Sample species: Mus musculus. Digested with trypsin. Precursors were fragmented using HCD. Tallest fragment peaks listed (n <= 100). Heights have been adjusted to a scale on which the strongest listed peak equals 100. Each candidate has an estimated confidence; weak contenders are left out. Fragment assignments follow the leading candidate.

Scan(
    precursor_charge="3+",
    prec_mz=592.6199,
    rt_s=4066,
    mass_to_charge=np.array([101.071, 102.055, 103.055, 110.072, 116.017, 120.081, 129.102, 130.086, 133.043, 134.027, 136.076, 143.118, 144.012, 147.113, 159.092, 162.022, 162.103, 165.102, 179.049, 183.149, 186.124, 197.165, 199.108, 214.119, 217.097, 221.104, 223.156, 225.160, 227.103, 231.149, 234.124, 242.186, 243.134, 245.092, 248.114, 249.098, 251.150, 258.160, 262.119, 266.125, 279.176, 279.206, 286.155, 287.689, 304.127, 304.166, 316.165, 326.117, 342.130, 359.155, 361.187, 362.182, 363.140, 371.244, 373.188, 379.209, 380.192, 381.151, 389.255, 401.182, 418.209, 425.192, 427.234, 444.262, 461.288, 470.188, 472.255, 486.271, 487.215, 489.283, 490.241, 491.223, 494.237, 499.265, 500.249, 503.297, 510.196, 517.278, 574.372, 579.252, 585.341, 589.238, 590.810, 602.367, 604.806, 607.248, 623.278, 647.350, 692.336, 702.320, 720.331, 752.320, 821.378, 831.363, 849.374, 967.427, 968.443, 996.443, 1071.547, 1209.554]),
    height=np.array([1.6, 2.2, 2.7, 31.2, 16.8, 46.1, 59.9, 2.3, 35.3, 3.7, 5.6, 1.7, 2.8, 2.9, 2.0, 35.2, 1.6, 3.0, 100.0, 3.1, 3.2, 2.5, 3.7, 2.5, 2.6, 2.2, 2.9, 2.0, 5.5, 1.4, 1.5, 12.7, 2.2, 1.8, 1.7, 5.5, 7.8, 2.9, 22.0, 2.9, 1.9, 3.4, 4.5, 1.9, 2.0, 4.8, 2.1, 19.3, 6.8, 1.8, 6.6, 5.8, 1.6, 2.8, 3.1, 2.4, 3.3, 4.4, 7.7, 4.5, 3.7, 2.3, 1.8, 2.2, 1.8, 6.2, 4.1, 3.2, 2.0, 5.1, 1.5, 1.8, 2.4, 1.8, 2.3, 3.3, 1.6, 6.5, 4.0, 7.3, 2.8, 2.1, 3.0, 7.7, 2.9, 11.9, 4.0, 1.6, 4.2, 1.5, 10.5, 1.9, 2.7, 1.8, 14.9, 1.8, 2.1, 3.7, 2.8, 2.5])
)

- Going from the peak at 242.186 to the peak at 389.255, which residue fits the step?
  Observed difference: 147.069. Matching residue: phenylalanine (F). Residue mass: 147.068.

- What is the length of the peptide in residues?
  It has 14 residues.

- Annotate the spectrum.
  101.071 is imm. Q, 102.055 is imm. E, 110.072 is imm. H, 120.081 is imm. F, 133.043 is imm. C(cam), 179.049 is y1, 186.124 is b3-H2O++, 225.160 is b2-NH3, 242.186 is b2, 326.117 is y2, 342.130 is int PED, 361.187 is int FNV, 362.182 is int HLE-H2O, 371.244 is b3-H2O, 379.209 is int QHL, 380.192 is int HLE, 381.151 is int DQH, 389.255 is b3, 470.188 is int PEDQ, 486.271 is b4-NH3, 489.283 is int KFNV, 494.237 is int DQHL, 503.297 is b4, 510.196 is int EDQH, 574.372 is a5, 585.341 is b5-NH3, 602.367 is b5, 604.806 is b10++, 607.248 is int PEDQH, 720.331 is int PEDQHL, 1071.547 is b9

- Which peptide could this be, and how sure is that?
  LKFNVPEDQHLEFC(cam)
Confidence: 99%

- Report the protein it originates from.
  2-acylglycerol O-acyltransferase 2 (Mogat2, Q80W94), residues 321 to 334.

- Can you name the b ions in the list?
  b2, b3, b4, b5, b9 and b10.